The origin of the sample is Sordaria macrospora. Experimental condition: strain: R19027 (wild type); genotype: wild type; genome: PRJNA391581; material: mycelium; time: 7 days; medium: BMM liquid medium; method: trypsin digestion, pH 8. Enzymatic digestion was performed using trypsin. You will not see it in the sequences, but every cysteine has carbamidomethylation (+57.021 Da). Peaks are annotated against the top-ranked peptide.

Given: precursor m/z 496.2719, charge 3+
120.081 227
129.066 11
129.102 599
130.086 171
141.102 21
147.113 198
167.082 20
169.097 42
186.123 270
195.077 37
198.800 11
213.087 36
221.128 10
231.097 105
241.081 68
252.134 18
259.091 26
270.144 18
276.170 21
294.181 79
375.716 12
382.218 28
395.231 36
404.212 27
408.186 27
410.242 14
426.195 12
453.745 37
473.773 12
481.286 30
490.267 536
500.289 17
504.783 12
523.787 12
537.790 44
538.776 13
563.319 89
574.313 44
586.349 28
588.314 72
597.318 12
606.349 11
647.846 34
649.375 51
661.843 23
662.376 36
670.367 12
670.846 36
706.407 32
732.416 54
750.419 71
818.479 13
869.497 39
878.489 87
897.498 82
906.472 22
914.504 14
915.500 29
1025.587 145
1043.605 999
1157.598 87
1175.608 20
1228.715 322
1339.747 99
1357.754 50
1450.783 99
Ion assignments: 147.113 [y1]; 294.181 [y2]; 395.231 [y3]; 563.319 [y5]; 662.376 [y6]; 818.479 [y7]; 473.773 [y8²⁺]; 1043.605 [y9]; 586.349 [y10²⁺]; 1228.715 [y11]; 410.242 [y11³⁺]; 1357.754 [y12]; 259.091 [b2]; 597.318 [b11²⁺]; 670.846 [b12²⁺]; 129.102 [y1-H2O]; 130.086 [y1-NH3]; 276.170 [y2-H2O]; 1025.587 [y9-H2O]; 606.349 [y11-NH3²⁺]; 1339.747 [y12-H2O]; 670.367 [y12-H2O²⁺]; 241.081 [b2-H2O]; 426.195 [b4-H2O]; 404.212 [b7-H2O²⁺]; 906.472 [b8-H2O]; 453.745 [b8-H2O²⁺]; 537.790 [b10-H2O²⁺]; 1175.608 [b11-H2O]; 588.314 [b11-H2O²⁺]; 661.843 [b12-H2O²⁺]; 231.097 [a2]; 490.267 [prec-H2O³⁺]; 141.102 [internal-PA-CO]; 169.097 [internal-PA]; 186.123 [internal-GK]; 252.134 [internal-PAT-H2O]; 270.144 [internal-PAT]; 382.218 [internal-PQR]; 481.286 [internal-PQRV]; 649.375 [internal-PQRVPA]; 120.081 [imm. F]
Best match: EEGKPQRVPATFK
Assignment confidence: 0.99
Mods: none; Backbone bonds with an ion: 11 of 12; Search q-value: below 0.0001; Protein match: Large ribosomal subunit protein uL4 C-terminal domain-containing protein (SMACR_02606, A0A8S9A057); Taxon: Sordaria macrospora